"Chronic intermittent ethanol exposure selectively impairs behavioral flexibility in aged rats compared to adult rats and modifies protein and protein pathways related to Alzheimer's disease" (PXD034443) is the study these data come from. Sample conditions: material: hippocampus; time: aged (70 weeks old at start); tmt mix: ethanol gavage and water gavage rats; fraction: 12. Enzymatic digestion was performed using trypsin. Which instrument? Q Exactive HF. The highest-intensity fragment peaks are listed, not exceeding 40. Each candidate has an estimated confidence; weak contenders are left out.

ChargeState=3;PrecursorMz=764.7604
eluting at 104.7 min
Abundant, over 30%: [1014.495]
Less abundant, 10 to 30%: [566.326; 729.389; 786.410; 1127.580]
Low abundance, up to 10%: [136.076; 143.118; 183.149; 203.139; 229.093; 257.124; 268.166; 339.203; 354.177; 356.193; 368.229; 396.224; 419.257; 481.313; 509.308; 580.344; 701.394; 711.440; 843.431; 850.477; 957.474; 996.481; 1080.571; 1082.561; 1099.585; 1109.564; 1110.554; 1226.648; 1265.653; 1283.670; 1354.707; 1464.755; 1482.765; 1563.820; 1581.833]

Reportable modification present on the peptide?
Yes. On the peptide: a TMTpro tag on the N-terminus.

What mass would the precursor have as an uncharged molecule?
A neutral mass of 2291.259 Da follows from (m/z − 1.00728) × 3.

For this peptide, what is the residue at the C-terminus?
It is leucine or isoleucine (L/I).

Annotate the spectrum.
y2	203.139
y8	711.440
b1	419.257
b2	566.326
b3	729.389
b4	786.410
b5	843.431
b6	957.474
b7	1014.495
b8	1127.580
b9	1226.648
b10	1283.670
b11	1354.707
b12	1482.765
b13	1581.833
b7-18	996.481
b8-18	1109.564
b8-17	1110.554
b10-18	1265.653
b12-18	1464.755
b13-18	1563.820
a3	701.394
a8	1099.585
GGN internal	229.093
GAQ internal	257.124
PLG internal	268.166
PLGA internal	339.203
VGAQ internal	356.193
AQVP internal	396.224
PLGAGI internal	509.308
immonium Y	136.076

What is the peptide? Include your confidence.
[TMTpro]-NFYGGNGIVGAQVPLGAGIAL
Reliability: almost certain, 99%